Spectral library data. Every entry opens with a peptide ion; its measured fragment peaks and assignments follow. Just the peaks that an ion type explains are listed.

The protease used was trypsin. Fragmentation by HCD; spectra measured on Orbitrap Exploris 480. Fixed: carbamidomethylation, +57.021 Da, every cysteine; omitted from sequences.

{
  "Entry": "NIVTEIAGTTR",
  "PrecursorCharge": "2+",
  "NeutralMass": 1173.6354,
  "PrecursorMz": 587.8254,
  "peaks": [[101.071, 1565, "int AG-CO"], [102.055, 533, "imm(E)"], [129.066, 933, "int AG"], [175.119, 580, "y1"], [183.113, 959, "int VT-H2O"], [200.139, 10000, "a2"], [201.123, 533, "int VT"], [228.134, 5044, "b2"], [327.203, 1403, "b3"], [434.236, 1188, "y4"], [505.273, 1810, "y5"], [618.357, 1876, "y6"], [747.400, 2021, "y7"], [848.447, 7759, "y8"], [929.511, 513, "y9-H2O"], [947.516, 8921, "y9"]]
}
Probability correct: 99%

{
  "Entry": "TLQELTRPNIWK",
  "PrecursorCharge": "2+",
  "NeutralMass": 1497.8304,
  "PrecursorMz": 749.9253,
  "peaks": [[101.071, 5100, "imm(Q)"], [129.102, 5575, "y1-H2O"], [130.086, 2396, "y1-NH3"], [147.113, 6181, "y1"], [159.091, 6385, "imm(W)"], [187.144, 10000, "a2"], [215.139, 3523, "b2"], [258.108, 1710, "int QE"], [333.192, 6330, "y2"], [472.241, 1702, "b4"], [634.346, 2837, "y10-NH3++"], [642.856, 7371, "y10++"], [657.376, 2769, "y5"], [699.402, 2251, "y11++"], [741.409, 3271, "prec-NH3++"], [813.475, 1639, "y6"], [842.471, 3005, "b7"], [914.521, 4253, "y7"], [1138.651, 4572, "a10"], [1156.649, 5683, "y9"], [1166.653, 8371, "b10"], [1284.706, 5801, "y10"], [1352.731, 3256, "b11"]]
}
Probability correct: 99%